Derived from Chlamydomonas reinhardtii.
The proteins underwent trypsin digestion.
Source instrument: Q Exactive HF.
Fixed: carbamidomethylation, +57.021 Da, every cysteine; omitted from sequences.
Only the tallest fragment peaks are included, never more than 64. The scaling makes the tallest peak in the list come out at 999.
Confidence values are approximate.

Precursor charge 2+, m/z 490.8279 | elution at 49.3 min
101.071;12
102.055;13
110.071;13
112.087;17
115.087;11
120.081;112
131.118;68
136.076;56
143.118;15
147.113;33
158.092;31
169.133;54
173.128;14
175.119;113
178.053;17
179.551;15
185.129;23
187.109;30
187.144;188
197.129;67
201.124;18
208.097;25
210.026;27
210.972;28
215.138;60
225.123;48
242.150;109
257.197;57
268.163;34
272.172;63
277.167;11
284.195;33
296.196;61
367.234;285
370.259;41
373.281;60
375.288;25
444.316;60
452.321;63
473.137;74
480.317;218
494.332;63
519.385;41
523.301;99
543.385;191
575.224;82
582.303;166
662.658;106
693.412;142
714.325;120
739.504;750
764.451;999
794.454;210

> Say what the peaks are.
739.504 [y7], 367.234 [PVVA internal], 480.317 [PVVAL internal], 543.385 [y5], 242.150 [b2], 296.196 [PVV internal], 373.281 [y3], 444.316 [y4], 225.123 [b2-17], 370.259 [y7^2], 284.195 [VAL internal], 147.113 [y1], 101.071 [Q immonium]

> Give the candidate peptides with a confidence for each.
1. LQPVVALLK (near certain, 99%)

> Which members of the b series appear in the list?
b2.

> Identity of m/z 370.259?
Peak m/z 370.259 -> y7^2: the last 7 residues (PVVALLK), charge 2+.